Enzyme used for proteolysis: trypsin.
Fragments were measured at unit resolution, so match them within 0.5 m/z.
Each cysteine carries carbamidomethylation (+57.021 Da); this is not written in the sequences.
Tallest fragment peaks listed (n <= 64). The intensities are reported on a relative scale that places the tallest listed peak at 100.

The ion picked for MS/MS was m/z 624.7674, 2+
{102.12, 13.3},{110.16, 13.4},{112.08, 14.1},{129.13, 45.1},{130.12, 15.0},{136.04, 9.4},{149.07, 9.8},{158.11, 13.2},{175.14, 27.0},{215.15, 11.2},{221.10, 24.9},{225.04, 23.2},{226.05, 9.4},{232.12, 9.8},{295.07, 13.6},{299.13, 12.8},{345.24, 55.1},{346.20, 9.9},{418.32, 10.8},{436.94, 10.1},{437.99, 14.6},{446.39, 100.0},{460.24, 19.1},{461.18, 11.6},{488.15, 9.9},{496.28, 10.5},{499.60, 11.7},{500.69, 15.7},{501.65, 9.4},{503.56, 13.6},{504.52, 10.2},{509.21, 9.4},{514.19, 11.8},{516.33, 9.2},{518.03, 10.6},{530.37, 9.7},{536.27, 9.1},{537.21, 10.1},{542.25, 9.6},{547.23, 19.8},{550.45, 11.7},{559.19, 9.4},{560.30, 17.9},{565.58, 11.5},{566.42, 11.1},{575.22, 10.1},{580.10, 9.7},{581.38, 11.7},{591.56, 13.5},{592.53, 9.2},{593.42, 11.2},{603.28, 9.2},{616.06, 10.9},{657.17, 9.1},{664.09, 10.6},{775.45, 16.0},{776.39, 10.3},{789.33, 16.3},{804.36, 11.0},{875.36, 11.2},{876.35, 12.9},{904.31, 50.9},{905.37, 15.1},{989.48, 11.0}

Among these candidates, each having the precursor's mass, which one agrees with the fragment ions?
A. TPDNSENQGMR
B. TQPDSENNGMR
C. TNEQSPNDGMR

Pick C, TNEQSPNDGMR.

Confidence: 0.98
Ions assigned:
- 158.11: y1-17
- 175.14: y1
- 460.24: y4-18
- 542.25: b5-18
- 560.30: b5
- 616.06: prec-18^2+
- 657.17: b6
- 904.31: y8
- 905.37: y8 isotope